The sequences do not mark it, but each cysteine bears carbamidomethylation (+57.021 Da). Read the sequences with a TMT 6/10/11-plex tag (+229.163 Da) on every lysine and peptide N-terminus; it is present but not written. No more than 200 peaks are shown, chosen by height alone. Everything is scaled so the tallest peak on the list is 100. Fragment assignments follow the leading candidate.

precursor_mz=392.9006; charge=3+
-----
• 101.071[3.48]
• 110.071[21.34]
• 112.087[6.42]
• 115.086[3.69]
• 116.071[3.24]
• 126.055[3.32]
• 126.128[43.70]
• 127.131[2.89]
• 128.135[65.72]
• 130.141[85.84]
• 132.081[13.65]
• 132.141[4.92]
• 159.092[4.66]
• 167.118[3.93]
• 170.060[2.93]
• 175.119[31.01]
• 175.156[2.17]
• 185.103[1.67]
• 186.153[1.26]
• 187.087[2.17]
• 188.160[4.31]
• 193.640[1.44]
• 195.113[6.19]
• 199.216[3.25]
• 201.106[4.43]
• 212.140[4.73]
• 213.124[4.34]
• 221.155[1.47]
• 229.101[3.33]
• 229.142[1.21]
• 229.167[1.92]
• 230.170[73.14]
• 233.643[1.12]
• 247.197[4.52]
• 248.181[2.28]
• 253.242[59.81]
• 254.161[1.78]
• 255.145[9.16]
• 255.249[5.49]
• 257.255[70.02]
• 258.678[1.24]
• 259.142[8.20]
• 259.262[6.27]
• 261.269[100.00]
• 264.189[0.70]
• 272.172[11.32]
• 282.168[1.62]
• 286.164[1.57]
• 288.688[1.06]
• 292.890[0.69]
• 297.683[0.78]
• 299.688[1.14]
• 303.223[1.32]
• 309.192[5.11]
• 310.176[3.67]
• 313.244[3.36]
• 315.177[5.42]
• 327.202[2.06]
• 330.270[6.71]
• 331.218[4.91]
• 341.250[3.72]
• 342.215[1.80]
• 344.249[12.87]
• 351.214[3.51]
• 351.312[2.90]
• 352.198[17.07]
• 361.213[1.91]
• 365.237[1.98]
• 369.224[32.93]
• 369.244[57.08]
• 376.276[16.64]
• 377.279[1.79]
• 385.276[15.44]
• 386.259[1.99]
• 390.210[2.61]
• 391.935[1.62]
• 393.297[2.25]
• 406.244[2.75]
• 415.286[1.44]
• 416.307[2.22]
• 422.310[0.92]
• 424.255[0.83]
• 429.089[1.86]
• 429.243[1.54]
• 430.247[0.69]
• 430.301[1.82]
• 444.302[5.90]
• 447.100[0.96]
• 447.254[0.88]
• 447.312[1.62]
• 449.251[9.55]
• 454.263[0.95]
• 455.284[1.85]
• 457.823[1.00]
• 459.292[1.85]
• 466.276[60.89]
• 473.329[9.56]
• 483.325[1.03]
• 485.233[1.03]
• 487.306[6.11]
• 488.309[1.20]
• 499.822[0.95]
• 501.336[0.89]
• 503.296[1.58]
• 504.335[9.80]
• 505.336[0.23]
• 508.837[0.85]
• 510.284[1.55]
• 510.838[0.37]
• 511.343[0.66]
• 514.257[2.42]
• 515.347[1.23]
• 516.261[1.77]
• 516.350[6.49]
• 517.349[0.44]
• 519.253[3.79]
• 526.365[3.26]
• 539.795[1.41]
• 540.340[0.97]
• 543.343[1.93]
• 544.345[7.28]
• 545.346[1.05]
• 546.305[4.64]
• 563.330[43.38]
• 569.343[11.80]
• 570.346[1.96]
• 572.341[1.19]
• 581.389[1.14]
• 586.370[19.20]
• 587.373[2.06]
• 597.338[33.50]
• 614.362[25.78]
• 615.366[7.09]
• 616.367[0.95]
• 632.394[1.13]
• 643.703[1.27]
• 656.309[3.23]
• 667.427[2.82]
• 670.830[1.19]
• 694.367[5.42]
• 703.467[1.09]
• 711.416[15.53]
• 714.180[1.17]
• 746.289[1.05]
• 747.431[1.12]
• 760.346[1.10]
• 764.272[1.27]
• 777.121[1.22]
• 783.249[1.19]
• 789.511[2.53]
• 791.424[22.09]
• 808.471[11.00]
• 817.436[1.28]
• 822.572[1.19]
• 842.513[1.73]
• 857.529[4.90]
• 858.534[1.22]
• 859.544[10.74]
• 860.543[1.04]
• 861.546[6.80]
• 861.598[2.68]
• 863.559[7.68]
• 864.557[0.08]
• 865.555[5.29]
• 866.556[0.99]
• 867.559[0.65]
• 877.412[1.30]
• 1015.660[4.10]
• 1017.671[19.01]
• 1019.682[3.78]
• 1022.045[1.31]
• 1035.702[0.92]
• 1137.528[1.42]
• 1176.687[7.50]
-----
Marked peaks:
| m/z | ion |
|---|---|
| 175.119 | y1 +R |
| 272.172 | y2 +P |
| 369.224 | y3 +P |
| 466.276 | y4 +P |
| 233.643 | y4^2 |
| 563.330 | y5 +P |
| 282.168 | y5^2 |
| 694.367 | y6 +M |
| 791.424 | y7 +P |
| 193.640 | b1^2 +R |
| 483.325 | b2 +P |
| 614.362 | b3 +M |
| 711.416 | b4 +P |
| 808.471 | b5 +P |
| 254.161 | y2-H2O |
| 255.145 | y2-NH3 |
| 351.214 | y3-H2O |
| 352.198 | y3-NH3 |
| 449.251 | y4-NH3 |
| 546.305 | y5-NH3 |
| 597.338 | b3-NH3 |
| 586.370 | a3 |
| 1176.687 | precursor |
| 112.087 | Imm-R-NH3 |
| 230.170 | cleaved tag |
| 126.128 | reporter ion |
| 127.131 | reporter ion |
| 128.135 | reporter ion |
| 130.141 | reporter ion |
| 587.373 | a3+i |
| 615.366 | b3+i |
| 616.367 | b3+2i |
Top hit: RPMPPPPR, probability 0.99
Formula: C50[13C]4H90N15[15N]O11S
Share of listed intensity explained: 47%
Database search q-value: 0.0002
Protein: Heterogeneous nuclear ribonucleoprotein R (MGAL_10B033442, A0A8B6EPK5)
Residues: 449-456

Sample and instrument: The sample was obtained from Mytilus galloprovincialis. Sample conditions: run type: fraction series; material: gills; mixed conditions: control, solvent control (acetone) and TDCPP 10 µg/L at 7 and 28 days; extract: high pH reversed-phase peptide fraction; fraction: fraction 7. Peptides were generated by digestion with trypsin. Measurements were performed with LTQ Orbitrap Elite as the instrument.